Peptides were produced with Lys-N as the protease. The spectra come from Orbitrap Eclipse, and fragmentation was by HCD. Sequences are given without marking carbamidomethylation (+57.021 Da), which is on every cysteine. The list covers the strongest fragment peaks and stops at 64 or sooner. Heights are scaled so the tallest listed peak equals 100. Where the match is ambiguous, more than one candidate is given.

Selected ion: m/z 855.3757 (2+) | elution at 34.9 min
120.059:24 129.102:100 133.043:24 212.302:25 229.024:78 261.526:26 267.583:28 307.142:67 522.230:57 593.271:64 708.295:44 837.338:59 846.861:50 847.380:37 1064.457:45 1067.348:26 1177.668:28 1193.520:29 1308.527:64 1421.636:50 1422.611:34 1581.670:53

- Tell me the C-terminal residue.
  The residue is lysine (K).

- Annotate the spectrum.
  307.142 -> y2 +CK | 522.230 -> y4 +SQ | 593.271 -> y5 +A | 708.295 -> y6 +D | 837.338 -> y7 +E | 1064.457 -> y9 +NL | 1193.520 -> y10 +E | 1308.527 -> y11 +D | 1421.636 -> y12 +L | 1581.670 -> y13 +C | 129.102 -> y1-H2O | 846.861 -> prec-NH3++ | 133.043 -> imm. C(cam)

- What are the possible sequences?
    KCLDENLEDASQCK [99%]

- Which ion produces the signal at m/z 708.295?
  The annotation at m/z 708.295 is y6, which stands for the last 6 residues (DASQCK), charge 1+.